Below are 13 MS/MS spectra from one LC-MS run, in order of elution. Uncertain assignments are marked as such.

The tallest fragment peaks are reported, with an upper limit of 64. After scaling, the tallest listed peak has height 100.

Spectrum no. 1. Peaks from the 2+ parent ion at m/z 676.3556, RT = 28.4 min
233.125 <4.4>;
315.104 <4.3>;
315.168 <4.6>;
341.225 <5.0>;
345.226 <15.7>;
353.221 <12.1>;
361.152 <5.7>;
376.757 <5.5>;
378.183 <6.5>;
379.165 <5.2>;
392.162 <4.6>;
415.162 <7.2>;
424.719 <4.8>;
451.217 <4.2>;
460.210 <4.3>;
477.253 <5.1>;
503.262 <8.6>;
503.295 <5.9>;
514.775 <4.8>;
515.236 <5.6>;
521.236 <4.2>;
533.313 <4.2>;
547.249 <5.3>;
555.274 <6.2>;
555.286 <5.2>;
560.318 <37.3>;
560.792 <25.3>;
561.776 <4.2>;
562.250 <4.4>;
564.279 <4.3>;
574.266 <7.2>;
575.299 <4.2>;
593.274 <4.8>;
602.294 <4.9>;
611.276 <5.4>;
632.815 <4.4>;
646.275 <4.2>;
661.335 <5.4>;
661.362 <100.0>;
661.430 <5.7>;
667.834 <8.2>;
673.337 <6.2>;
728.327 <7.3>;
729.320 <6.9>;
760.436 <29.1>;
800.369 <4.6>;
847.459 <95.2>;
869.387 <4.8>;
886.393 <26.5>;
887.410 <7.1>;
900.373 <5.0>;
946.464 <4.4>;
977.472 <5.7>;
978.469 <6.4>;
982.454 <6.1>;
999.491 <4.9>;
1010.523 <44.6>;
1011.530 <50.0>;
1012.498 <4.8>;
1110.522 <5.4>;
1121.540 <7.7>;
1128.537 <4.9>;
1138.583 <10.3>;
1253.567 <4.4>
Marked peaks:
345.23: y3
503.30: y5
560.32: y6
661.36: y7
760.44: y8
847.46: y9
1010.52: y10
1138.58: y11
1121.54: y11-17
560.79: y11-18^2+
574.27: b6-18
673.34: b7-18
667.83: p-17^2+
315.17: GSAV internal
451.22: YSVT internal
1011.53: y10 13C
Possible sequences:
1. AAAQYSVTGSAVAR: 99%
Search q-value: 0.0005; Neutral mass: 1350.697 Da; Order not fixed by the main ion series: S10-A11, V12-R14

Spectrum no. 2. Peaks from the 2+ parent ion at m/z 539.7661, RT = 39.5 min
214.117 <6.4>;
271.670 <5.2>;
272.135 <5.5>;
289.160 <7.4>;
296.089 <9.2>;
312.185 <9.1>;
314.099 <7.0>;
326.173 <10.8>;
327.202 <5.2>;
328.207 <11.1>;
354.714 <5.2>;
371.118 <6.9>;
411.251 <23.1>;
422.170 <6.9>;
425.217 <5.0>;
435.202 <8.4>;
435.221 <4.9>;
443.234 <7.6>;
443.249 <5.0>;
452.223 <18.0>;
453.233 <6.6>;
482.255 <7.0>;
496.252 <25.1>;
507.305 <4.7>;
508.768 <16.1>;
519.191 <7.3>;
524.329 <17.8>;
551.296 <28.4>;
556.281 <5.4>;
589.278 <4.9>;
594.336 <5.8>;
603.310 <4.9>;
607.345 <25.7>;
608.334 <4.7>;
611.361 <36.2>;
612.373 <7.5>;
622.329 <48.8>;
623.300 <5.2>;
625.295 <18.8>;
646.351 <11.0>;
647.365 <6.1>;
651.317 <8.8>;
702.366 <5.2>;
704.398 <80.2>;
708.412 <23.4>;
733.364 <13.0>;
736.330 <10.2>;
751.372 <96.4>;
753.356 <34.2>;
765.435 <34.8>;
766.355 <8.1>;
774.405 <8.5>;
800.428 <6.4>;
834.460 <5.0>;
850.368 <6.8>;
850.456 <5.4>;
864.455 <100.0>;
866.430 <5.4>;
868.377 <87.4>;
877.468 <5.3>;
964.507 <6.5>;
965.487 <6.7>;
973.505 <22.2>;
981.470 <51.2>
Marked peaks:
425.22: y3
496.25: y4
625.30: y5
753.36: y6
868.38: y7
981.47: y8
326.17: b3
736.33: y6-17
850.37: y7-18
Possible sequences:
1. PLDQEAYSR: 99%
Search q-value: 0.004; Neutral mass: 1077.518 Da; Order not fixed by the main ion series: Y7-R9

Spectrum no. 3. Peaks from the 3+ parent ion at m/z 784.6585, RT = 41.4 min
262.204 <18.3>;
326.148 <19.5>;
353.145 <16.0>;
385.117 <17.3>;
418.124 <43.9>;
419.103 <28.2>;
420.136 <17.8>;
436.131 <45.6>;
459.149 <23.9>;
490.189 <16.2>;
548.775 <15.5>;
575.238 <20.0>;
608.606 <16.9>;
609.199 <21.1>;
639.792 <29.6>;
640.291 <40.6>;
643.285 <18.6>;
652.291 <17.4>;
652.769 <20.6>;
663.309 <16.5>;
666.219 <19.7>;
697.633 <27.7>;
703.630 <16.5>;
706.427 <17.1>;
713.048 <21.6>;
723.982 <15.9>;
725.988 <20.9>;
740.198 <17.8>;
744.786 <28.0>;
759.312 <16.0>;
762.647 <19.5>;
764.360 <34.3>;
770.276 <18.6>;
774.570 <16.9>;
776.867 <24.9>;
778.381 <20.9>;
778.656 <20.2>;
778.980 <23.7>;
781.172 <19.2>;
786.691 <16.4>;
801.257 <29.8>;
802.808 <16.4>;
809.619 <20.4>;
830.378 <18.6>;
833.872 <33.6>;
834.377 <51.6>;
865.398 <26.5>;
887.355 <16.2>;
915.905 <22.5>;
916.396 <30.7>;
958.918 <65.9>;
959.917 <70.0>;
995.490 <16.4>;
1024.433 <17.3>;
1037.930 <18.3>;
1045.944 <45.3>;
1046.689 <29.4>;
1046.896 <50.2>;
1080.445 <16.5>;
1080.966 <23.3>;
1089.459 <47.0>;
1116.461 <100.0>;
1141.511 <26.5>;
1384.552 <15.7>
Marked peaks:
663.31: y5
764.36: y6
865.40: y7
1141.51: y9
639.79: y10^2+
833.87: y14^2+
958.92: y16^2+
1045.94: y17^2+
697.63: y17^3+
1089.46: y18^2+
436.13: b3
801.26: b6
1046.90: b17^2+
1080.45: y18-18^2+
418.12: b3-18
778.66: p-18^3+
778.98: p-17^3+
640.29: y10^2+ 13C
834.38: y14^2+ 13C
Possible sequences:
1. C(pam)SC(pam)SYDATTHFETTC(pam)NDIK: 99%
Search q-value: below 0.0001; Neutral mass: 2350.954 Da; Order not fixed by the main ion series: S4-Y5, A7-T9, F11-E12, C15-D17, I18-K19

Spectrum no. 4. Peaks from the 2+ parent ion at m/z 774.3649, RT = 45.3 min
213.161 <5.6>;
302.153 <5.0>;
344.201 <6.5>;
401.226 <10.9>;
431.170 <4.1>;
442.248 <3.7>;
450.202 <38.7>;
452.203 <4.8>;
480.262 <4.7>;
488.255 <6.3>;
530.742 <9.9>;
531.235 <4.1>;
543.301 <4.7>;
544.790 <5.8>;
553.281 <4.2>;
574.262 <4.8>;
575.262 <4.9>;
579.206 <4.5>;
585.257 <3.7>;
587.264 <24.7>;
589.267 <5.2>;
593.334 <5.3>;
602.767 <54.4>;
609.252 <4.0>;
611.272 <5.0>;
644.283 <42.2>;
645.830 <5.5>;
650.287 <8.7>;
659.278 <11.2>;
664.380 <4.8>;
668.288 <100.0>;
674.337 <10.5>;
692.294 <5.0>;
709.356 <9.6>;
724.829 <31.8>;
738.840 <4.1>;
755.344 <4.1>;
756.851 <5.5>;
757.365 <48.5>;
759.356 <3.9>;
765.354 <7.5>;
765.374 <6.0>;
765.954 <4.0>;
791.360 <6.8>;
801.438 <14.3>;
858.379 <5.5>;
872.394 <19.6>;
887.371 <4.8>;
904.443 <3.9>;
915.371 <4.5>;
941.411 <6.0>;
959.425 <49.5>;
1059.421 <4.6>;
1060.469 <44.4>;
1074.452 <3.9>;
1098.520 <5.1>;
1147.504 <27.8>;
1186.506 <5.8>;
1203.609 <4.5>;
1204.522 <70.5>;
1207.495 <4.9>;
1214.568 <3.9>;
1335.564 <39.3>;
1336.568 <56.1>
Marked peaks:
450.20: y3
587.26: y4
644.28: y5
757.37: y6
872.39: y7
959.43: y8
1060.47: y9
530.74: y9^2+
1147.50: y10
574.26: y10^2+
1204.52: y11
602.77: y11^2+
1335.56: y12
668.29: y12^2+
724.83: y13^2+
213.16: b2
344.20: b3
401.23: b4
488.26: b5
791.36: b8
904.44: b9
1098.52: b11
941.41: y8-18
1186.51: y11-18
659.28: y12-18^2+
765.35: p-18^2+
302.15: LMG internal
1336.57: y12 13C
Possible sequences:
1. VLMGSTSDLGHC(pam)EK: 99%
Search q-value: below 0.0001; Neutral mass: 1546.715 Da; Order not fixed by the main ion series: C12-K14

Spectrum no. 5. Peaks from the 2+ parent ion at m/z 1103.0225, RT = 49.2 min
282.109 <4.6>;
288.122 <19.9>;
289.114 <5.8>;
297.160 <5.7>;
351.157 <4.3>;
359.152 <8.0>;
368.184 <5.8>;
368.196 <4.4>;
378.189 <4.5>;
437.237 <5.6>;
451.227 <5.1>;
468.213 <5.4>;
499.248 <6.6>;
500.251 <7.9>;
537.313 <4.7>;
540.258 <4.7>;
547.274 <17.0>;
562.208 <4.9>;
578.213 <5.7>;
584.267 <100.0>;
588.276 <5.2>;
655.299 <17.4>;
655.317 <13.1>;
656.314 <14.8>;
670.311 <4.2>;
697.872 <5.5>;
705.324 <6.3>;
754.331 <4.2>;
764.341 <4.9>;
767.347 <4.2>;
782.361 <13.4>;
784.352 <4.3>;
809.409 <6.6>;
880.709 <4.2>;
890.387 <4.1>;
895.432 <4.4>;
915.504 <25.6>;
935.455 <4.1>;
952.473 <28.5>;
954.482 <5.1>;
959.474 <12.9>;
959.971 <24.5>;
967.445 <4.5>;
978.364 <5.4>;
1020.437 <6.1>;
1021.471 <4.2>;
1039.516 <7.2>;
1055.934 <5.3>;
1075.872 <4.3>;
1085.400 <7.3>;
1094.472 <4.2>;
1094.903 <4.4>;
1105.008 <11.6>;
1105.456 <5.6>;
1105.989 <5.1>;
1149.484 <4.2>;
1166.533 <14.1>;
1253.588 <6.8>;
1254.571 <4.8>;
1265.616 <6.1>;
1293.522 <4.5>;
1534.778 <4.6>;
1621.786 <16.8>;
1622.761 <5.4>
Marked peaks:
288.12: y3
359.15: y4
584.27: y6
655.30: y7
1166.53: y12
1253.59: y13
499.25: b6
782.36: b9
952.47: b11
1039.52: b12
1621.79: b18
297.16: b4-18
451.23: PQAPG internal
Possible sequences:
1. VASGPSPGEGISPQSAQAPQAPGD: 90%
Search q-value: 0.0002; Neutral mass: 2204.030 Da; Order not fixed by the main ion series: V1-S6, P7-E9, G10-I11, P13-Q17, P19-Q20, P22-D24

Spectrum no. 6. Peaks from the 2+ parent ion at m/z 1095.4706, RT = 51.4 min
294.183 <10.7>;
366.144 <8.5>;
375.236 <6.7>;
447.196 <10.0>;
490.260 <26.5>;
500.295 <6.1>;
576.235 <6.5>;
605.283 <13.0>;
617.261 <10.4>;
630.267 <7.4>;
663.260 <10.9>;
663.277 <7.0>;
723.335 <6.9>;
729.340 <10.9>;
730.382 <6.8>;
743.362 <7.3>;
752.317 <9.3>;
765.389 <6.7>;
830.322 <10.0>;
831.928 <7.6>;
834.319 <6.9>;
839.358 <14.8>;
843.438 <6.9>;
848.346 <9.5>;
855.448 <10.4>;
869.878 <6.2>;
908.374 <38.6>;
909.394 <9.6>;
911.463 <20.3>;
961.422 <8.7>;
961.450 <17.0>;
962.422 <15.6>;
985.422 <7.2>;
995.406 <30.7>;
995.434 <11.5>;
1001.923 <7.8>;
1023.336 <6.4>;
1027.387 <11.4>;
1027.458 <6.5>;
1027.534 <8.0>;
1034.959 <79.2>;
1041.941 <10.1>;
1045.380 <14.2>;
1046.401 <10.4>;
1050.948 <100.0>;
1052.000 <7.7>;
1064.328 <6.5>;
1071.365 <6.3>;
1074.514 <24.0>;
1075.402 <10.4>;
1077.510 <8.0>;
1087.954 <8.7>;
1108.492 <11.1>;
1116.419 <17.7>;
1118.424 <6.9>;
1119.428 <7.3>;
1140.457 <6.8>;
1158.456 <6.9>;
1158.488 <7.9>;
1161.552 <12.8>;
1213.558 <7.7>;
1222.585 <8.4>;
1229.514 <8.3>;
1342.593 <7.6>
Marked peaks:
375.24: y3
490.26: y4
605.28: y5
1116.42: y9
1229.51: y10
1342.59: y11
447.20: b4
576.24: b5
663.26: b6
848.35: b8
961.42: b9
1074.51: b10
1161.55: b11
663.28: y11-17^2+
830.32: b8-18
Possible sequences:
1. MTVDESGQLISC(pam)SM(diox)DDTVR: 85%
2. something else: 15%
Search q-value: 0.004; Neutral mass: 2188.927 Da; Order not fixed by the main ion series: M1-D4, G7-Q8, C12-M14, T17-R19

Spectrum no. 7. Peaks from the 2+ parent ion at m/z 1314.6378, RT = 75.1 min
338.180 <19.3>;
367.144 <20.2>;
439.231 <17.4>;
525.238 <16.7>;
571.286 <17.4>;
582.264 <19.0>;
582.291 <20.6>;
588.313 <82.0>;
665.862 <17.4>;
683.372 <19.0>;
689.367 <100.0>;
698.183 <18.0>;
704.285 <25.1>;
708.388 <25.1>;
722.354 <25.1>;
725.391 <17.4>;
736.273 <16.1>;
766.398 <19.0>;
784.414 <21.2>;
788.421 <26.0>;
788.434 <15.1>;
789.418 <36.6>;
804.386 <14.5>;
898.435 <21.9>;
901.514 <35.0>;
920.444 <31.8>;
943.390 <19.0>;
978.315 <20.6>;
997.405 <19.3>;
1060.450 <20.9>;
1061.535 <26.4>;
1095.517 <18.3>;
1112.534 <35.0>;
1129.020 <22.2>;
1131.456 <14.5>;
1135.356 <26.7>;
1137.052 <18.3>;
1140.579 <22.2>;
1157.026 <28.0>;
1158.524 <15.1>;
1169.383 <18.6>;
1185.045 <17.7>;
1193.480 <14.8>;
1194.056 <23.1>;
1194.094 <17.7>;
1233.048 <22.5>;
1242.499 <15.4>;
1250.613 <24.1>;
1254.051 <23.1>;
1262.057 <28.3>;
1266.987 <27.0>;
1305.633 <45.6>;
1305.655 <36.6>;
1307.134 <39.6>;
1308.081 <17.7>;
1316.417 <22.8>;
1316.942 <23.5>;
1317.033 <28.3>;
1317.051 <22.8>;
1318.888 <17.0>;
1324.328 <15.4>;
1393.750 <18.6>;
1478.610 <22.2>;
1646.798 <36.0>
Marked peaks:
588.31: y5
689.37: y6
788.42: y7
901.51: y8
1194.06: y22^2+
1250.61: y23^2+
1112.53: b12
571.29: y5-17
1185.05: y22-18^2+
525.24: b6-17
1095.52: b12-17
1305.63: p-18^2+
Possible sequences:
1. GALN(deam)GQGALNSQEEEEVIVTEVGQR: 25%
2. something else: 75%
Neutral mass: 2627.261 Da

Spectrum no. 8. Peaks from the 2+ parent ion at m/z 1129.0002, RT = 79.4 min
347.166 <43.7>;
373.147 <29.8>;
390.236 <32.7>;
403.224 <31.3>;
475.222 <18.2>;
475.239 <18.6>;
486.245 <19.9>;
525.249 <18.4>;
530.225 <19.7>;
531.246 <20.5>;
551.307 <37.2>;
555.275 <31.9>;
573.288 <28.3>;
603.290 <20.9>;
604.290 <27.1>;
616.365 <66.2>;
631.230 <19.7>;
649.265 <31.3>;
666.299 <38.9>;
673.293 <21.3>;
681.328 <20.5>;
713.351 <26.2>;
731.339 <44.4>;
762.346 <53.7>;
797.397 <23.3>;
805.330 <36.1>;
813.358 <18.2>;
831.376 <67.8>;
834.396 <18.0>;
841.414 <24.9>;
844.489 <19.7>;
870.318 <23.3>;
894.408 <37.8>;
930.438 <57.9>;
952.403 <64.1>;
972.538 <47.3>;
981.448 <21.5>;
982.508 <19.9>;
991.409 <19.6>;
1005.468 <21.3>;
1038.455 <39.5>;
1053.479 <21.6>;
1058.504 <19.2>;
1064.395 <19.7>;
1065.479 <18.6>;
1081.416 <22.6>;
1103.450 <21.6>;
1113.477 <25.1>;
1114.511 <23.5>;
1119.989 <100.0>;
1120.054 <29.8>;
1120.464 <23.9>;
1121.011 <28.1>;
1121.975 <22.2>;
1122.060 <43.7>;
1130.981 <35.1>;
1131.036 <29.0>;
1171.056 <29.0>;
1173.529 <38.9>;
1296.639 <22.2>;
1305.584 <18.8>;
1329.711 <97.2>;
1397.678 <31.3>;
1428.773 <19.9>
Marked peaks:
347.17: y3
475.22: y4
603.29: y6
731.34: y7
894.41: y8
981.45: y9
1038.46: y10
649.27: b5
762.35: b6
991.41: b8
1119.99: p-18^2+
1120.46: p-17^2+
Possible sequences:
1. AFEDWLNDDLGSYQGAQGN(deam)R: 95%
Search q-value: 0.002; Neutral mass: 2255.986 Da; Order not fixed by the main ion series: A1-W5, N7-D8, D9-L10, G15-A16, G18-R20

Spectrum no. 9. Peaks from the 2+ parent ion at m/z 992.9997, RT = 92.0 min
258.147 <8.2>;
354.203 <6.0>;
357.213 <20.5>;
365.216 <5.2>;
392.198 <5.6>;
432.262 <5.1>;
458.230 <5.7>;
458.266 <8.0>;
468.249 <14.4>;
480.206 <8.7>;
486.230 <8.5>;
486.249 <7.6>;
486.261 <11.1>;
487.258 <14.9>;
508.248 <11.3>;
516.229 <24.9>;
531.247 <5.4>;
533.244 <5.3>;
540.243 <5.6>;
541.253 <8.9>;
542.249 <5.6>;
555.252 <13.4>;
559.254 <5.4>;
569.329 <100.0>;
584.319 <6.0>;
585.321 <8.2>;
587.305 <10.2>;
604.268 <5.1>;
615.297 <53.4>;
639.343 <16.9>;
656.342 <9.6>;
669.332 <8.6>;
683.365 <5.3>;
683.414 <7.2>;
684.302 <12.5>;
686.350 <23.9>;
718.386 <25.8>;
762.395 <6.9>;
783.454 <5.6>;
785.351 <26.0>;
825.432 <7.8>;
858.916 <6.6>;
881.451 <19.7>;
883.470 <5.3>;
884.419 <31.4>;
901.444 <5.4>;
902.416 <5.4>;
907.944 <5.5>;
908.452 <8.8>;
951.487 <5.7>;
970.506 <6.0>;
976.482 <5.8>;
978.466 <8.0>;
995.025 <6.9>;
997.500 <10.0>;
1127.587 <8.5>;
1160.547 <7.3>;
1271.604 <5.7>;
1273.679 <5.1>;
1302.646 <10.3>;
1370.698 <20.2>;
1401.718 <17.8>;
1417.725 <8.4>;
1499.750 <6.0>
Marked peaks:
392.20: y3
555.25: y4
684.30: y5
785.35: y6
884.42: y7
997.50: y8
1160.55: y9
1370.70: y11
1499.75: y12
907.94: y15^2+
357.21: b4
486.26: b5
615.30: b6
825.43: b8
468.25: b5-18
587.31: a6
908.45: y15^2+ 13C
Possible sequences:
1. AVVSEEPIYIVTEYMNK: 99%
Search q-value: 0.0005; Neutral mass: 1983.985 Da; Order not fixed by the main ion series: A1-V2, V3-S4, P7-I8, M15-K17

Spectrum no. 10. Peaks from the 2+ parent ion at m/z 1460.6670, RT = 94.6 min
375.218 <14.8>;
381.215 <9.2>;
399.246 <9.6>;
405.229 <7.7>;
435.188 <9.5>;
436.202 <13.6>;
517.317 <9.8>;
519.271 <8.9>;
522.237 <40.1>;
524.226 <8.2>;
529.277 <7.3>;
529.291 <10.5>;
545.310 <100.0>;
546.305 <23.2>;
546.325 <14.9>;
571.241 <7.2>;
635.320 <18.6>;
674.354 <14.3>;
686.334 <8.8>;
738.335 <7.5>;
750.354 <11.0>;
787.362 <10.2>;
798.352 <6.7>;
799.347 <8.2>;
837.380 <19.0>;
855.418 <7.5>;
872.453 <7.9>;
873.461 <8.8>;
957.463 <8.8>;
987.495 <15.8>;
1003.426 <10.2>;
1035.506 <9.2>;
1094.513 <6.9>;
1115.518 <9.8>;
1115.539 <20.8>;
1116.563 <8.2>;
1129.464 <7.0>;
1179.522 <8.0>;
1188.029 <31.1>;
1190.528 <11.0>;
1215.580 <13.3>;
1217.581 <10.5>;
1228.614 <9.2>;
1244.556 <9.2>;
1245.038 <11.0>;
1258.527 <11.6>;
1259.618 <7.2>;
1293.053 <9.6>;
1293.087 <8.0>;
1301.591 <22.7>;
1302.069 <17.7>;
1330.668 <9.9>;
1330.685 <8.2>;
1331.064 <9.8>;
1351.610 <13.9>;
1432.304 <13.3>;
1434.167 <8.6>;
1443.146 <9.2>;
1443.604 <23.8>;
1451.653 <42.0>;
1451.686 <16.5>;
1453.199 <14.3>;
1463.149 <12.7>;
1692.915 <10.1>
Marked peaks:
522.24: y4
635.32: y5
750.35: y6
837.38: y7
1258.53: y10
1443.60: y12
1188.03: y20^2+
1244.56: y21^2+
1301.59: y22^2+
545.31: b5
872.45: b8
1115.54: b10
1228.61: b11
1179.52: y20-17^2+
1293.09: y22-17^2+
855.42: b8-17
517.32: a5
1451.65: p-17^2+
571.24: PTENE internal
873.46: b8 13C
Possible sequences:
1. AFVNLPTENELTFNAEEYSDISEMR at M+1: 85%
2. something else: 15%
Neutral mass: 2919.319 Da (M+1 peak); Order not fixed by the main ion series: A1-V3, P6-E8, N9-E10, T12-F13, N14-A15, E16-Y18, S22-R25

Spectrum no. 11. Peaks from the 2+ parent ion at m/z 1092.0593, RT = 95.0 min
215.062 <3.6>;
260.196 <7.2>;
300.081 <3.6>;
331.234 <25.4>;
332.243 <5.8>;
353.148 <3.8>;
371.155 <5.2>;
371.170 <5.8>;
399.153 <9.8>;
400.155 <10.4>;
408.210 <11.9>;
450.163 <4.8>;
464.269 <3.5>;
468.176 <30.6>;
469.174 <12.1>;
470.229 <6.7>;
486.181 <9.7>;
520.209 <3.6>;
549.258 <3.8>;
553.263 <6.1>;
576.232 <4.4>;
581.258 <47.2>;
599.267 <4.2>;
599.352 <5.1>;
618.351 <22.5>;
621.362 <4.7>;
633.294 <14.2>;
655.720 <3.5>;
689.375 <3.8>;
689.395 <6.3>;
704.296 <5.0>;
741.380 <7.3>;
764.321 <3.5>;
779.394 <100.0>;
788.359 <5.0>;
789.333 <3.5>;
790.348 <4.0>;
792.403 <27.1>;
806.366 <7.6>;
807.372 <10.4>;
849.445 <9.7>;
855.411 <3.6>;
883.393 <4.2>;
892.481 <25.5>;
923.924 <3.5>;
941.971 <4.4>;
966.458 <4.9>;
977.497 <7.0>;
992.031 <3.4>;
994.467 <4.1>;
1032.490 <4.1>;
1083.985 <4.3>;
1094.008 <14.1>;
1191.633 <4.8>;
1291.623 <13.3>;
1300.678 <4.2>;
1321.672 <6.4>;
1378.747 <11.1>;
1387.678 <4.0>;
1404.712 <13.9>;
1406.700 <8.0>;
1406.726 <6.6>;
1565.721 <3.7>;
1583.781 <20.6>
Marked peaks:
260.20: y2
331.23: y3
779.39: y7
892.48: y8
689.38: y12^2+
806.37: b8
1291.62: b12
1404.71: b13
788.36: b8-18
789.33: b8-17
1387.68: b13-17
520.21: PSC(triox)IA internal
599.35: PQFII internal
633.29: PSC(triox)IAI internal
Possible sequences:
1. LGYAGNTEPQFIIPSC(triox)IAIK: 30%
2. something else: 70%
Neutral mass: 2182.104 Da

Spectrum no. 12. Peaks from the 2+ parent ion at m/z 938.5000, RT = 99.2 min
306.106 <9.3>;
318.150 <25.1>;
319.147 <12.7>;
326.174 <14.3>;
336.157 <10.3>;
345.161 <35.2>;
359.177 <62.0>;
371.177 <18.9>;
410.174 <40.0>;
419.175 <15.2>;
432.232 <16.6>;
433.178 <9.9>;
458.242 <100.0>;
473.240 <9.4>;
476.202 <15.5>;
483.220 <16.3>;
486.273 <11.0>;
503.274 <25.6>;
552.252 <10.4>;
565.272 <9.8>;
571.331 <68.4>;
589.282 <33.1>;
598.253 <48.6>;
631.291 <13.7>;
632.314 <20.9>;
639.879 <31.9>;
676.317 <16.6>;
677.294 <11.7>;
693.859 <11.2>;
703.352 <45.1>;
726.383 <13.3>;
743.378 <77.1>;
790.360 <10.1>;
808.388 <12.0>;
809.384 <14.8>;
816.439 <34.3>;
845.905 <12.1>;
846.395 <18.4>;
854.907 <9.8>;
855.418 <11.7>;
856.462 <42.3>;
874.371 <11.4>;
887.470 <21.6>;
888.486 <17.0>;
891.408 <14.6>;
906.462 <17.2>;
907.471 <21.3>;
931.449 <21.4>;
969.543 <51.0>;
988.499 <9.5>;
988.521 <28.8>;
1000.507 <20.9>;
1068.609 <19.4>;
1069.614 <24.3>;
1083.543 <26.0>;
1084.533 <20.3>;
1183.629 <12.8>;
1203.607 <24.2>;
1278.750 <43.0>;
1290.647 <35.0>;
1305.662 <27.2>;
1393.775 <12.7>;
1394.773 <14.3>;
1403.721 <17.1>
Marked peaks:
743.38: y6
856.46: y7
969.54: y8
1068.61: y9
1278.75: y11
639.88: y11^2+
1393.78: y12
336.16: b3
483.22: b4
598.25: b5
808.39: b7
318.15: b3-18
677.29: b6-18
326.17: DPI internal
410.17: FFD internal
473.24: FDPI internal
1069.61: y9 13C
1394.77: y12 13C
Possible sequences:
1. STFFDPIVLLPC(pam)DLPK: 90%
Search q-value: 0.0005; Neutral mass: 1874.985 Da; Order not fixed by the main ion series: S1-F3, P6-I7, P11-K16

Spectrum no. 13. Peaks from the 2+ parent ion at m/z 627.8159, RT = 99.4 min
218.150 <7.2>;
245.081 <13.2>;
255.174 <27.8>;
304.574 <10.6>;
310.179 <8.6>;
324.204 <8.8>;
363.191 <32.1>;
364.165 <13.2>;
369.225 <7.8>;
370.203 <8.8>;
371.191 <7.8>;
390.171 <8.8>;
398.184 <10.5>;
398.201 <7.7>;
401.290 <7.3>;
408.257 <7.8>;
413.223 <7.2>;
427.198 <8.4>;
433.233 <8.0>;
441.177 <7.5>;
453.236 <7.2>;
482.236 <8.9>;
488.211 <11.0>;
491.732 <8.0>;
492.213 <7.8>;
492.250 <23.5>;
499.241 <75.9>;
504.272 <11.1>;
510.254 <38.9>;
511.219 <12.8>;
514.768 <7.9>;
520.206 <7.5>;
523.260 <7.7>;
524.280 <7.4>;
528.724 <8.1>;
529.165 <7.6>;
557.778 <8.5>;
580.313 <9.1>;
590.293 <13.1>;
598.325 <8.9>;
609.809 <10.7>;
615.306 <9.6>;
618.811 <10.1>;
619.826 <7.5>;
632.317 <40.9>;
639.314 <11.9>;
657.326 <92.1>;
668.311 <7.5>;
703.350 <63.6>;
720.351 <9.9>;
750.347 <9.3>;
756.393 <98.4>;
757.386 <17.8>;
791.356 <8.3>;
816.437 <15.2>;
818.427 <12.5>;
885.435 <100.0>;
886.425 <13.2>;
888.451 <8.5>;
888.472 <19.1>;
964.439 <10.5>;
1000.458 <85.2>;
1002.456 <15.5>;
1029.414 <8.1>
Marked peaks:
363.19: y3
510.25: y4
657.33: y5
756.39: y6
885.44: y7
1000.46: y8
255.17: b2
370.20: b3
499.24: b4
492.25: y4-18
639.31: y5-18
491.73: y8-18^2+
492.21: y8-17^2+
618.81: p-18^2+
511.22: FFSE internal
523.26: EVFF internal
Possible sequences:
1. (fo)-LLDEVFFSEK: 85%
2. something else: 15%
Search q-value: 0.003; Neutral mass: 1253.617 Da; Order not fixed by the main ion series: L1-L2, S8-K10

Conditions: Species sampled: Homo sapiens. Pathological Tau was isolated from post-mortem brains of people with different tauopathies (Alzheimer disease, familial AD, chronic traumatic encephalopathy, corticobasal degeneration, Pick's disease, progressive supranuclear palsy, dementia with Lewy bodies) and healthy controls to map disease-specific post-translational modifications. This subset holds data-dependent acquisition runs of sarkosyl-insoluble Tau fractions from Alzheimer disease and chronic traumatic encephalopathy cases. Sample details: material: cerebral cortex; clinical group: chronic traumatic encephalopathy; extract: sarkosyl-insoluble fraction. Protein cleavage by trypsin. For these measurements the instrument was timsTOF Pro.